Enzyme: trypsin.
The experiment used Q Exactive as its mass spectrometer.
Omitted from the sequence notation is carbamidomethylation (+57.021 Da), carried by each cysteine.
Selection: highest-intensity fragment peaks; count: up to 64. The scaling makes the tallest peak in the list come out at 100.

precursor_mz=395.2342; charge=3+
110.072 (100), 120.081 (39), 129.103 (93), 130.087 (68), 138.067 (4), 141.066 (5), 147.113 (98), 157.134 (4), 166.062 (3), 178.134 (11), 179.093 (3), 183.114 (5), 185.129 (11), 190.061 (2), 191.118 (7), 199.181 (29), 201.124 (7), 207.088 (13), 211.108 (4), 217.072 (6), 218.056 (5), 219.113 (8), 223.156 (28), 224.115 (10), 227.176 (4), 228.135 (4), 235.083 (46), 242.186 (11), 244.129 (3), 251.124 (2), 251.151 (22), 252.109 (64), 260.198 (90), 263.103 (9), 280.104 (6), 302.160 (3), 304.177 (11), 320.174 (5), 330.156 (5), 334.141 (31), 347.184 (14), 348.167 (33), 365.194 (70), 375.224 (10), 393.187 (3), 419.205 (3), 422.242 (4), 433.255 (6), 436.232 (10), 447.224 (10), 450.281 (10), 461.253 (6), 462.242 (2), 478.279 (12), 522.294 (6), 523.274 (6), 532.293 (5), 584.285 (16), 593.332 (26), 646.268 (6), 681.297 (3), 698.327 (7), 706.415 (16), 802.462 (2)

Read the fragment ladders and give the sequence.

Converting the precursor at m/z 395.2342 (3+) to neutral mass gives 1182.681 Da.

The y-ion series, read from the C-terminus, with a start of 19.018 (water plus a proton):
y1 147.113: +128.095 = K
y2 260.198: +113.085 = L/I
y3 375.224: +115.026 = D
y4 522.294: +147.070 = F
y5 593.332: +71.038 = A
y6 706.415: +113.083 = L/I
Going from the last y ion to the whole peptide (MH+): 477.27 = a stretch of undetermined residues

b series, reading in from the N-terminus, initial value a proton (1.007):
b2 227.176: +226.169 = maybe L/I + L/I
b4 478.279: +251.103 = a gap (could be H + N, in either order)

Partial sequence: (226.169 Da)(251.103 Da)LAFDLK. Any L could be I.

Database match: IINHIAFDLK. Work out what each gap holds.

Gap 226.169 -> II (226.168)
Gap 251.103 -> NH (251.102)
The peptide's calculated mass is 1182.676 Da.

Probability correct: 99%
Explained peaks: {"imm(H)": 110.072, "imm(F)": 120.081, "y1-H2O": 129.103, "y1-NH3": 130.087, "y1": 147.113, "internal-IA-CO": 157.134, "internal-IA": 185.129, "internal-AF-CO": 191.118, "a2": 199.181, "internal-AF": 219.113, "internal-HI-CO": 223.156, "internal-NH-CO": 224.115, "b2": 227.176, "internal-IN": 228.135, "y2-H2O": 242.186, "internal-HI": 251.151, "internal-NH": 252.109, "y2": 260.198, "internal-FD": 263.103, "internal-AFD": 334.141, "internal-INH": 365.194, "y3": 375.224, "y7++": 422.242, "internal-NHIA": 436.232, "internal-IAFD": 447.224, "a4": 450.281, "b4-NH3": 461.253, "b4": 478.279, "y4": 522.294, "y5": 593.332, "y6": 706.415}